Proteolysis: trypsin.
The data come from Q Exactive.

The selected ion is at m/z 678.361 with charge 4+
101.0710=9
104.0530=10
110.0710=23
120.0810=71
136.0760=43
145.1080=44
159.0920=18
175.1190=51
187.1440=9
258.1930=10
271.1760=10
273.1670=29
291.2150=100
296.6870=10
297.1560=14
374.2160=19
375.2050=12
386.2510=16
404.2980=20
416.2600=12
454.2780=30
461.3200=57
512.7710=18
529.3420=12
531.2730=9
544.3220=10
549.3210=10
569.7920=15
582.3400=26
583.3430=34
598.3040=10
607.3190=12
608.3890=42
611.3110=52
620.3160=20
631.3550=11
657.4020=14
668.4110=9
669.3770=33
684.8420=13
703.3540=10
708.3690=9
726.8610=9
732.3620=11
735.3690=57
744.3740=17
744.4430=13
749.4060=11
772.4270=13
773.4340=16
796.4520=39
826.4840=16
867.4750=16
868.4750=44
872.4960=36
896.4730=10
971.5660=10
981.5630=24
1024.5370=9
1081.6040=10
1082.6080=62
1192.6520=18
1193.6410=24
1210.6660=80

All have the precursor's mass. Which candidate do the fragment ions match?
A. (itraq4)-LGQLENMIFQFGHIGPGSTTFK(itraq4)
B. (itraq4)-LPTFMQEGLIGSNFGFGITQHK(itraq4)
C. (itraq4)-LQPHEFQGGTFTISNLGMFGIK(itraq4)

Result: C, (itraq4)-LQPHEFQGGTFTISNLGMFGIK(itraq4).

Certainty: 99%
Marked peaks:
101.0710: imm(Q)
104.0530: imm(M)
110.0710: imm(H)
120.0810: imm(F)
145.1080: intact tag
258.1930: b1
291.2150: y1
375.2050: b5++
386.2510: b2
404.2980: y2
461.3200: y3
512.7710: b7++
569.7920: b9++
608.3890: y4
611.3110: b10-H2O++
620.3160: b10++
684.8420: b11-H2O++
735.3690: b12-H2O++
744.3740: b12++
749.4060: b5
796.4520: y6
868.4750: a6
896.4730: b6
1024.5370: b7